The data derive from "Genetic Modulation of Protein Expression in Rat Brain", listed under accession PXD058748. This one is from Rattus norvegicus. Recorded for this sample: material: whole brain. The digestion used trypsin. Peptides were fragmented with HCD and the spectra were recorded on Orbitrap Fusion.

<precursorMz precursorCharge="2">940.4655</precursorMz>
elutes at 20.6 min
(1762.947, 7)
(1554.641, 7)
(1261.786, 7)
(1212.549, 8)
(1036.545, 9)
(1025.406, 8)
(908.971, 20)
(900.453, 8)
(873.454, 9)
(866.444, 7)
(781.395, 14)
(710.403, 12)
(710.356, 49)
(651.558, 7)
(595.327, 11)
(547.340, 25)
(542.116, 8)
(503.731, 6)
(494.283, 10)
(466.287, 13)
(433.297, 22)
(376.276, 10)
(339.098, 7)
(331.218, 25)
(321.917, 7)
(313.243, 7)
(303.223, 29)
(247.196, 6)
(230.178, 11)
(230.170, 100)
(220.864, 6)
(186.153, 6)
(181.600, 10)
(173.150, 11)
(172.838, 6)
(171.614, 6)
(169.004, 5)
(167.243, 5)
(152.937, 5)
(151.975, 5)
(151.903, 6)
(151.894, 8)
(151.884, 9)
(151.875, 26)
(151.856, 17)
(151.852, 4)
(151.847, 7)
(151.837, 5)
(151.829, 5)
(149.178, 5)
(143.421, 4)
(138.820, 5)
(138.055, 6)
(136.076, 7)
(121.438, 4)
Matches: {"[TMT6plex]-TYTDAM[Oxidation]QNYNGK[TMT6plex]": "99%"}
Calculated mass: 1878.9188 Da
Share of listed intensity explained: 50%
Cleavages seen: 9 of 11
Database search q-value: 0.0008
Organism: Rattus norvegicus
Residues whose order the peaks leave open: M6-N8
Fragment annotation: 136.08 (imm Y) | 230.17 (whole tag) | 303.22 (a1) | 331.22 (b1) | 376.28 (y1) | 433.30 (y2) | 466.29 (a2) | 494.28 (b2) | 547.34 (y3) | 595.33 (b3) | 710.36 (b4) | 710.40 (y4) | 781.40 (b5)